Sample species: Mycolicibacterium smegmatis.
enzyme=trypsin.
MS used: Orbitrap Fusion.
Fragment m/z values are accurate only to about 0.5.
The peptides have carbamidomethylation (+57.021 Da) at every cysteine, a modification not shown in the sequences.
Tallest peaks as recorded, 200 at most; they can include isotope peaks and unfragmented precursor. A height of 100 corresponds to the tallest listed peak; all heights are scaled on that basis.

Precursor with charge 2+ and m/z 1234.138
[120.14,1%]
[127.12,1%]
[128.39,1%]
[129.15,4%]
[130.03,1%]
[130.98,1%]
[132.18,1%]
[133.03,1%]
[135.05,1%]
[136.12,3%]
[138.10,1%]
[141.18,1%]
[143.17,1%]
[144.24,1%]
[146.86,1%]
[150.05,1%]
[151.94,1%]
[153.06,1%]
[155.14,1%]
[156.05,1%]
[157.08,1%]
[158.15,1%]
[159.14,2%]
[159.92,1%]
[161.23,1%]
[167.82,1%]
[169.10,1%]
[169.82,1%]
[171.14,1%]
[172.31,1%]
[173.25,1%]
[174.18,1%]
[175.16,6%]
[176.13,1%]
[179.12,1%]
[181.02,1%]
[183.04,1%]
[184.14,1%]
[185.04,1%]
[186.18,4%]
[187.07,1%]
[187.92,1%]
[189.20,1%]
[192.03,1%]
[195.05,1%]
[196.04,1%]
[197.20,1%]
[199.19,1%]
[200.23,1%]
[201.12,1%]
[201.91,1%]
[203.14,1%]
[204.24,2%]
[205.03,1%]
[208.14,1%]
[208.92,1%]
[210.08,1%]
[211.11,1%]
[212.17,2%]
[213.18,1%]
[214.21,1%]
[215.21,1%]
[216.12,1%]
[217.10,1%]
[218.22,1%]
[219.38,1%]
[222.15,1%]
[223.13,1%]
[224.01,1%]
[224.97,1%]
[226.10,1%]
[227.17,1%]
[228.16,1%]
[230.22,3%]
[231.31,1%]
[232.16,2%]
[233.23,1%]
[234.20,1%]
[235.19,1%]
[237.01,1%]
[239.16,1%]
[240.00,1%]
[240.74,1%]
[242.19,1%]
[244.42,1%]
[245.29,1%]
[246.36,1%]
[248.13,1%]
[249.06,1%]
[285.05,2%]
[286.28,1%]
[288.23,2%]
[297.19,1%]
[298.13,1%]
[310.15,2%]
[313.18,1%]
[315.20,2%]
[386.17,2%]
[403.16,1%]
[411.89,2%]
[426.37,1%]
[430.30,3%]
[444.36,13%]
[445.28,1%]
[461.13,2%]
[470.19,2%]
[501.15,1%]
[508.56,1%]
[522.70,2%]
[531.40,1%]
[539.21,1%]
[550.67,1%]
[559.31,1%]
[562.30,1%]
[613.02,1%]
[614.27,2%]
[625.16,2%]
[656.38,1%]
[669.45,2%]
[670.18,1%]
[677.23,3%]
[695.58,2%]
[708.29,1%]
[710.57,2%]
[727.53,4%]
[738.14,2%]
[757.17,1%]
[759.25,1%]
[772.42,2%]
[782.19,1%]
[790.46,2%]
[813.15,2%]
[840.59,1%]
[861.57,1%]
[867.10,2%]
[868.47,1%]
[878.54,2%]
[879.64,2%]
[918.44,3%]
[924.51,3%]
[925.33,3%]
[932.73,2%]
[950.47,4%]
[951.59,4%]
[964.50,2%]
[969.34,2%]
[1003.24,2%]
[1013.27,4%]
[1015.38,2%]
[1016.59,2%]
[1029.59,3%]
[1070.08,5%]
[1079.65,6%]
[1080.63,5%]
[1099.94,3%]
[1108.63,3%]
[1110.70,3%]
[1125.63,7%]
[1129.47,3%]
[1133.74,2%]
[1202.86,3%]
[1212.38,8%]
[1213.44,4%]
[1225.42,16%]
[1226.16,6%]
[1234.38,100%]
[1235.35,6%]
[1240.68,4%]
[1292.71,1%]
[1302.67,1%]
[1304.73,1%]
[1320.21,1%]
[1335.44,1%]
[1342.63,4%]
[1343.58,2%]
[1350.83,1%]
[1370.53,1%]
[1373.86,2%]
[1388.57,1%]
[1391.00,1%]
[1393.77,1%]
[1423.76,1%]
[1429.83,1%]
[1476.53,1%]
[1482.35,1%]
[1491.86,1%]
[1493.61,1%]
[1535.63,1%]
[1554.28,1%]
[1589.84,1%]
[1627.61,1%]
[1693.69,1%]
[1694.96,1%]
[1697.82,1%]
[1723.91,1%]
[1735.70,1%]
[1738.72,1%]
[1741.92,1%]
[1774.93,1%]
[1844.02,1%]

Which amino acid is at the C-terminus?
Arginine, R.

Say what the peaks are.
prec-H2O++ 1225.42; y4 444.36; y10 1125.63; y1 175.16; y20++ 1070.08; b14 1342.63; y11 1240.68; y7 727.53; b3 230.22; y10-NH3 1108.63; b10 918.44; b7 677.23; y18++ 964.50; y2 232.16; b8 790.46; b8-H2O 772.42; b14 isotope 1343.58; b3-H2O 212.17; b9 861.57; y4 isotope 445.28; y5 559.31; y8 840.59; y1-NH3 158.15; y2-NH3 215.21; b2 173.25; b2-NH3 156.05; y2-H2O 214.21

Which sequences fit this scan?
TAGVPNHLAGPPDDERIPADVLGR
Estimated confidence: 0.99

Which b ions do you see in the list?
b2, b3, b7, b8, b9, b10 and b14.

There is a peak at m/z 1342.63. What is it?
The peak at m/z 1342.63 is b14: the first 14 residues (TAGVPNHLAGPPDD), charge 1+.

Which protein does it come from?
Phosphoribosylaminoimidazole-succinocarboxamide synthase (purC, A0R4I0), residues 67 to 90.